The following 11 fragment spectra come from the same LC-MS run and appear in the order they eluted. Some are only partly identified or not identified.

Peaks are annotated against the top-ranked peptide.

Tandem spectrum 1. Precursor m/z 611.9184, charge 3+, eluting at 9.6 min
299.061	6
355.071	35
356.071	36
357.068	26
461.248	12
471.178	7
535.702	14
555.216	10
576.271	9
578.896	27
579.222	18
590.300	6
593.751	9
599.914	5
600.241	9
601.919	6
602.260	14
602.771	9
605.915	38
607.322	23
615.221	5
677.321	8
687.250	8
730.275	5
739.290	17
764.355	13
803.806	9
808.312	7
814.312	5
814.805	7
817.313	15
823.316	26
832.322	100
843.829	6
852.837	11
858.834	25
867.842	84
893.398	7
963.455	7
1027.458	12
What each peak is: 461.25 -> y(4); 677.32 -> y(6) +SE; 764.36 -> y(7) +S; 893.40 -> y(8) +E; 739.29 -> y(14)^2; 803.81 -> y(15)^2 +E; 832.32 -> y(16)^2 +G; 555.22 -> y(16)^3; 867.84 -> y(17)^2 +A; 578.90 -> y(17)^3; 823.32 -> y(16)-18^2; 858.83 -> y(17)-18^2; 605.92 -> p-18^3
Possible identities: {"VAGEGSSVSEESSEAQSR, carrying a calcium ion in place of two protons (+37.947 Da) at an undetermined site": "90%"}
Taxon: Myxococcus xanthus

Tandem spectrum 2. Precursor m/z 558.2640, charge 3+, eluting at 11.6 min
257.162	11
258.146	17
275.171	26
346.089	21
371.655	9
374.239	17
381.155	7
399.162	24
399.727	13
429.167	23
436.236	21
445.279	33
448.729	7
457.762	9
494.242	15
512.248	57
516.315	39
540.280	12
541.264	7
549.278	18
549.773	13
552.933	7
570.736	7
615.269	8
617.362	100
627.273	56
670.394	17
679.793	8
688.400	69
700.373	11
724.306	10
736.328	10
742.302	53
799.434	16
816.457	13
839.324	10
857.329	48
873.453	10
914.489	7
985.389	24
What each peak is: 275.17 -> y(2) +QK; 374.24 -> y(3) +V; 445.28 -> y(4) +A; 516.32 -> y(5) +A; 617.36 -> y(6) +T; 688.40 -> y(7) +A; 816.46 -> y(8) +Q; 399.16 -> b(4); 512.25 -> b(5) +L; 627.27 -> b(6) +D; 742.30 -> b(7) +D; 371.66 -> b(7)^2; 857.33 -> b(8) +D; 429.17 -> b(8)^2; 985.39 -> b(9) +Q; 257.16 -> y(2)-18; 258.15 -> y(2)-17; 670.39 -> y(7)-18; 799.43 -> y(8)-17; 399.73 -> y(8)-18^2; 381.16 -> b(4)-18; 494.24 -> b(5)-18; 839.32 -> b(8)-18; 346.09 -> internal DDD
Possible identities: {"HSSSLDDDQATAAVQK": "99%"}
Mass error: +0.1 ppm
Explained intensity: 81%
Taxon: Myxococcus xanthus

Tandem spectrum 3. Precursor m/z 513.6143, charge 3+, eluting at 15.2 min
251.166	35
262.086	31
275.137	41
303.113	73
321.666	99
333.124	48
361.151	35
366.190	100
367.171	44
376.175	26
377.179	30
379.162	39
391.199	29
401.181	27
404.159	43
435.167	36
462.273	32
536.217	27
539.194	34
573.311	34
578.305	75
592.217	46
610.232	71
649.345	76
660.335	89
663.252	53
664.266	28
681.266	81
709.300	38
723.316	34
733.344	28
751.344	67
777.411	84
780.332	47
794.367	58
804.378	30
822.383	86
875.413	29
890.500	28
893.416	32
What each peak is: 777.41 -> y(8); 890.50 -> y(9) +L; 578.31 -> b(6); 649.35 -> b(7) +A
Possible identities: {"AHAINAALGNTGTTVK": "60%"}

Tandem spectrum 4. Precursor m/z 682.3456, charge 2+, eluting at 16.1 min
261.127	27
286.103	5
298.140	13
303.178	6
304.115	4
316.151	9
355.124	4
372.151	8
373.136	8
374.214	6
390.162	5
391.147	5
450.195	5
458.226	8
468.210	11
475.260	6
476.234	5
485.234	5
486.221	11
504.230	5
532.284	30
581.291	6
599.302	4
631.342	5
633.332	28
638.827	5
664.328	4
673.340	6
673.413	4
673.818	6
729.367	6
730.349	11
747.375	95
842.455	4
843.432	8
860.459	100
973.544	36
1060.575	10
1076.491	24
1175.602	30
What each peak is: 303.18 -> y(3) +AGR; 374.21 -> y(4) +A; 475.26 -> y(5) +T; 532.28 -> y(6) +G; 633.33 -> y(7) +T; 747.38 -> y(8) +N; 860.46 -> y(9) +I; 973.54 -> y(10) +I; 1060.58 -> y(11) +S; 1175.60 -> y(12) +N(+0.98); 638.83 -> y(13)^2 +T; 304.12 -> b(3) +STN(+0.98); 391.15 -> b(4) +S; 504.23 -> b(5) +I; 729.37 -> y(8)-18; 730.35 -> y(8)-17; 842.46 -> y(9)-18; 843.43 -> y(9)-17; 286.10 -> b(3)-18; 373.14 -> b(4)-18; 486.22 -> b(5)-18; 599.30 -> b(6)-18; 476.23 -> a(5); 673.34 -> p-18^2; 298.14 -> internal N(+0.98)SI-18; 316.15 -> internal N(+0.98)SI
Possible identities: {"STN(+0.98)SIINTGTAAGR": "99%"}
Mass error: +2.0 ppm
Explained intensity: 79%
Taxon: Myxococcus xanthus

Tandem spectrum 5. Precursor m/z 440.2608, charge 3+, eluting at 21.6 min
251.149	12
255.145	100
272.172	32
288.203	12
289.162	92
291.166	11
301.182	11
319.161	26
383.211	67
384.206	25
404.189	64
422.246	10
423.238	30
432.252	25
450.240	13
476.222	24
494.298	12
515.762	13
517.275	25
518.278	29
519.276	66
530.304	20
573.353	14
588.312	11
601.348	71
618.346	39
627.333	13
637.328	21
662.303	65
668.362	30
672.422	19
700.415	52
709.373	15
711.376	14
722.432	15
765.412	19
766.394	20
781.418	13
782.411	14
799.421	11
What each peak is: 319.16 -> y(3) +DGK; 432.25 -> y(4) +L; 519.28 -> y(5) +S; 618.35 -> y(6) +V; 530.30 -> b(4); 601.35 -> b(5) +A; 301.18 -> b(5)^2; 700.42 -> b(6) +V; 573.35 -> a(5); 672.42 -> a(6)
Possible identities: {"IRPYAVVSLDGK picked at isotope +1": "90%"}
Explained intensity: 29%

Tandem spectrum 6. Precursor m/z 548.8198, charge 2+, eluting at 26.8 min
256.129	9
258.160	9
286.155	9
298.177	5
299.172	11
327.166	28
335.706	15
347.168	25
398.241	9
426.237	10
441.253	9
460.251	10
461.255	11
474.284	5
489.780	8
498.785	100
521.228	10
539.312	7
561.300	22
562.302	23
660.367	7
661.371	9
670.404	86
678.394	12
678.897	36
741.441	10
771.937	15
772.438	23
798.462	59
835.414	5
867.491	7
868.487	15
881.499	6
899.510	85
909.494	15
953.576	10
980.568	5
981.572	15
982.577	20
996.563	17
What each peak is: 474.28 -> y(3) +WLR; 670.40 -> y(5) +PV; 335.71 -> y(5)^2; 741.44 -> y(6) +A; 798.46 -> y(7) +G; 899.51 -> y(8) +T; 996.56 -> y(9) +P; 498.79 -> y(9)^2; 298.18 -> b(3) +VPT; 426.24 -> b(5) +GA; 881.50 -> y(8)-18; 441.25 -> y(8)-18^2; 489.78 -> y(9)-18^2; 398.24 -> a(5); 539.31 -> p-18^2; 256.13 -> internal PTG; 258.16 -> internal VW-28; 286.16 -> internal VW; 327.17 -> internal PTGA
Possible identities: {"VPTGAPVWLR picked at isotope +1": "99%"}
Explained intensity: 61%
Taxon: Myxococcus xanthus

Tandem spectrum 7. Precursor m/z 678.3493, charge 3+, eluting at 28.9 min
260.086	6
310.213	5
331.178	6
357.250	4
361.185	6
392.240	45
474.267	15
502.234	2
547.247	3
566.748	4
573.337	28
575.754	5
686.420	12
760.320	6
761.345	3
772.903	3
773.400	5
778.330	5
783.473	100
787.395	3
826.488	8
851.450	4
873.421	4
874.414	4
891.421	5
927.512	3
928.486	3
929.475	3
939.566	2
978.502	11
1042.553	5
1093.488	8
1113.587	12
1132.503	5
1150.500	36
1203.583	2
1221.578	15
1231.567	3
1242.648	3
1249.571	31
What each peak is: 361.19 -> y(3) +ADR; 474.27 -> y(4) +L; 573.34 -> y(5) +V; 686.42 -> y(6) +L; 783.47 -> y(7) +P; 392.24 -> y(7)^2; 939.57 -> y(9) +GV; 778.33 -> b(6); 891.42 -> b(7) +L; 1093.49 -> b(9) +SD; 547.25 -> b(9)^2; 1150.50 -> b(10) +G; 575.75 -> b(10)^2; 1249.57 -> b(11) +V; 760.32 -> b(6)-18; 566.75 -> b(10)-18^2; 1231.57 -> b(11)-18; 1221.58 -> a(11); 260.09 -> internal SDG; 310.21 -> internal VPL
Possible identities: {"EFSREELSDGVPLVLADR picked at isotope +1": "99%"}
Explained intensity: 78%
Taxon: Myxococcus xanthus

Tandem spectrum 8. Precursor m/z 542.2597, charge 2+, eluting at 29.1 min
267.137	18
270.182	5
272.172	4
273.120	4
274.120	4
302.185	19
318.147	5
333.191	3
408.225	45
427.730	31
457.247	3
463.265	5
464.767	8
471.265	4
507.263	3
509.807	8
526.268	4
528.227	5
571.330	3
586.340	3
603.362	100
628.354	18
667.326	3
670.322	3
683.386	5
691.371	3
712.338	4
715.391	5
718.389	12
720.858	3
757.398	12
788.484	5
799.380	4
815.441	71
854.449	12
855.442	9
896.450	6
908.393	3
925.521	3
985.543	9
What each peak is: 267.14 -> y(2) +TF; 457.25 -> b(5); 526.27 -> b(6)-18; 712.34 -> b(7)-18; 799.38 -> b(8)-18
Possible identities: {"LAGNTSWSTF": "60%"}

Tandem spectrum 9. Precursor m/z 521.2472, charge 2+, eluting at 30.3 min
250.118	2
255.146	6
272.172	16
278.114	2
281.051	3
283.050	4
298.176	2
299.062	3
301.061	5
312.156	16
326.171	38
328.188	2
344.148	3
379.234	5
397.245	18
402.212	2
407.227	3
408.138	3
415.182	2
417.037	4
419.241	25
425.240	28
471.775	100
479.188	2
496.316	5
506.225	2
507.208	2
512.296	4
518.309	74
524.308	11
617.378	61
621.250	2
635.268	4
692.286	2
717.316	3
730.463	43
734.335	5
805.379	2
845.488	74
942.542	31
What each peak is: 407.23 -> y(4); 506.23 -> b(4); 635.27 -> b(5) +E; 734.34 -> b(6) +V; 805.38 -> b(7) +A; 717.32 -> b(6)-17
Possible identities: {"LNYDEVAAF": "70%"}

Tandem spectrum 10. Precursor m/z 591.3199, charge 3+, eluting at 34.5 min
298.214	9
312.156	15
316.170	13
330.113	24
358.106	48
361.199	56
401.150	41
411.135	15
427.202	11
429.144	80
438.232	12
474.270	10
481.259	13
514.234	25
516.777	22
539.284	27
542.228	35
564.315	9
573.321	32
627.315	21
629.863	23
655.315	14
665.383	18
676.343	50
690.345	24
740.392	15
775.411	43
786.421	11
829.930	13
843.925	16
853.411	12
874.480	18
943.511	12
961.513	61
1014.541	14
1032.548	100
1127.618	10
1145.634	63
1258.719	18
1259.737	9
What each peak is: 438.23 -> y(3) +YQK; 539.28 -> y(4) +T; 676.34 -> y(5) +H; 775.41 -> y(6) +V; 874.48 -> y(7) +V; 961.51 -> y(8) +S; 481.26 -> y(8)^2; 1032.55 -> y(9) +A; 516.78 -> y(9)^2; 1145.63 -> y(10) +L; 573.32 -> y(10)^2; 1258.72 -> y(11) +L; 629.86 -> y(11)^2; 665.38 -> y(12)^2 +A; 786.42 -> y(14)^2 +E(-18.01)M; 829.93 -> y(15)^2 +S; 312.16 -> b(3) +LSE(-18.01); 514.23 -> b(5) +MA; 627.32 -> b(6) +L; 1014.54 -> y(9)-18; 1127.62 -> y(10)-18; 564.32 -> y(10)-18^2; 298.21 -> internal ALL; 316.17 -> internal MAL; 330.11 -> internal SE(-18.01)M; 401.15 -> internal SE(-18.01)MA; 427.20 -> internal E(-18.01)MAL
Possible identities: {"LSE(-18.01)MALLASVVHTYQK": "75%", "LS(-18.01)EMALLASVVHTYQK": "15%"}
The fragments leave the site open.
Taxon: Myxococcus xanthus

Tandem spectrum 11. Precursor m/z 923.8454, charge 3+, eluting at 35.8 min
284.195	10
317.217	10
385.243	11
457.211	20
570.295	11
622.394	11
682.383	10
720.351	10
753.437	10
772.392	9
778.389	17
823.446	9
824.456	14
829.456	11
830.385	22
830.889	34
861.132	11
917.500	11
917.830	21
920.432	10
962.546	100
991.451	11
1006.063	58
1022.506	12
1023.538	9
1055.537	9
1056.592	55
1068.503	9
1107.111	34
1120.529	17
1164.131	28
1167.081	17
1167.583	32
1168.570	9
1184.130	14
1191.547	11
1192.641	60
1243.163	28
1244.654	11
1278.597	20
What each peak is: 962.55 -> y(18)^2; 1006.06 -> y(19)^2 +S; 1056.59 -> y(20)^2 +T; 1107.11 -> y(21)^2 +T; 1164.13 -> y(22)^2 +N; 1192.64 -> y(23)^2 +G; 1243.16 -> y(24)^2 +T; 284.20 -> b(3) +VAL; 385.24 -> b(4) +T; 1184.13 -> y(23)-17^2; 917.50 -> p-18^3; 917.83 -> p-17^3
Possible identities: {"VALTGNTTSPGIGETLVLVGRDESLLR picked at isotope +1": "90%"}
Explained intensity: 53%
Taxon: Myxococcus xanthus

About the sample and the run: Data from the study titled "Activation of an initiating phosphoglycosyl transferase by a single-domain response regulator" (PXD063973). Organism: Myxococcus xanthus DK 1622. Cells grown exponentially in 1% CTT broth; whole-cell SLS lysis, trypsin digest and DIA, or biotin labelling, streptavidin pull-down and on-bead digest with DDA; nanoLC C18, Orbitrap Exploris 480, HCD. Sample details: strain: DK1622 background; material: cells. Protease: trypsin. Instrument = Orbitrap Exploris 480; fragmentation = HCD.